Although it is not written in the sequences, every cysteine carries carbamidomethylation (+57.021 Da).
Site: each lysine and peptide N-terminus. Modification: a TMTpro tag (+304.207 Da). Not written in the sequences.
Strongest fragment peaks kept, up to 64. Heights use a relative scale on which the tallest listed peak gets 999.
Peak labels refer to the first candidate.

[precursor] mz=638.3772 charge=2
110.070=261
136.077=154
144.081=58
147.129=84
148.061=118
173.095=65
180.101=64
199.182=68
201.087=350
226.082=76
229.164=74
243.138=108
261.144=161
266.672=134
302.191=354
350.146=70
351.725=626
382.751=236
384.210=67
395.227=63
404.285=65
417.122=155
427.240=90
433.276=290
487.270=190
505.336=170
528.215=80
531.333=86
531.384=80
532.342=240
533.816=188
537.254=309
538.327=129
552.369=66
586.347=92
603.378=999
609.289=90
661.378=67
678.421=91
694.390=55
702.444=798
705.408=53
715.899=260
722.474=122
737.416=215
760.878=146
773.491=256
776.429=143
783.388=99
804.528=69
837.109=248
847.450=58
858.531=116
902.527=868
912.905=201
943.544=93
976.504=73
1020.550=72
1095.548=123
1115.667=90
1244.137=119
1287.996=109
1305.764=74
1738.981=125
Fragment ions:
y1: 148.061
y2: 261.144
b1: 433.276
b2: 532.342
b3: 603.378
b4: 702.444
b5: 773.491
b6: 902.527
y2-H2O: 243.138
b3-NH3: 586.347
ID: QVAVAELLE
Match probability: 99%
Modifications: only the fixed ones
Calculated monoisotopic mass: 1274.7407 Da
Mass error: -0.6 ppm
Explained intensity: 35%
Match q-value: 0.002
Organism: Homo sapiens
Neutral mass: 1274.740 Da
Peptide ends: one end was not made by the enzyme
Order not fixed by the main ion series: none

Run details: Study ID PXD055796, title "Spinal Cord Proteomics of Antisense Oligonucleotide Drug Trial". The material is from Homo sapiens. Conditions of this sample: run type: fraction series; material: spinal cord tissue; extract: high-pH reversed-phase peptide fraction; fraction: 60. Digestion was done with trypsin. These are HCD spectra acquired on Orbitrap Astral.